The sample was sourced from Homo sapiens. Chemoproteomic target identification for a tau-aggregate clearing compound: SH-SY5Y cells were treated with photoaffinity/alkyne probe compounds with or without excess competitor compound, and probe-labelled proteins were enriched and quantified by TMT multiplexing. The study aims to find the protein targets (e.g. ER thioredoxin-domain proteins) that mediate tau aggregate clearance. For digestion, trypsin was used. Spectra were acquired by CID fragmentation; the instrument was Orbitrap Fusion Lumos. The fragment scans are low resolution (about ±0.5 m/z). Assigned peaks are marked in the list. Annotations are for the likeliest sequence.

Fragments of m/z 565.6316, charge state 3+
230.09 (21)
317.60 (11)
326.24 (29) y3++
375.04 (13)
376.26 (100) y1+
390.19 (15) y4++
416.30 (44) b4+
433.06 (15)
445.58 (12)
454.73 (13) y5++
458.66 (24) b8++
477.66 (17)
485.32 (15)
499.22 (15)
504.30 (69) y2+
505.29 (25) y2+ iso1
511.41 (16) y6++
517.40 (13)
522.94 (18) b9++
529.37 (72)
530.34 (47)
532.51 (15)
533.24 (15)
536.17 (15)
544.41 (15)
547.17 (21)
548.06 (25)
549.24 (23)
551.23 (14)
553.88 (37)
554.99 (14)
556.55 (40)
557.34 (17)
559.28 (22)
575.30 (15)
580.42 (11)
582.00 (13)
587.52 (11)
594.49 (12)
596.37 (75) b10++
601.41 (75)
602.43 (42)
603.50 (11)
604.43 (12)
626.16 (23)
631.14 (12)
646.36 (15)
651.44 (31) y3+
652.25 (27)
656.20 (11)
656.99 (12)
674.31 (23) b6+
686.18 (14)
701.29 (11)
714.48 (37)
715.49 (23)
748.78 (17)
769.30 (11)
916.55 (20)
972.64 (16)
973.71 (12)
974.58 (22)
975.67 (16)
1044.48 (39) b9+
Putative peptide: QLSSEELEQFQK[+229.1629]
Reliability: very strong
Elemental formula: C71[13C]4H120N17[15N]O26
Calculated mass: 1693.8726 Da
Precursor error: +0.2 ppm
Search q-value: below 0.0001
Protein match: Isoleucine--tRNA ligase, cytoplasmic (IARS1, P41252)
Position in protein: 918-929
Protein's organism: Homo sapiens
Neutral mass: 1693.873 Da
Order not shown by the fragments: Q1-S4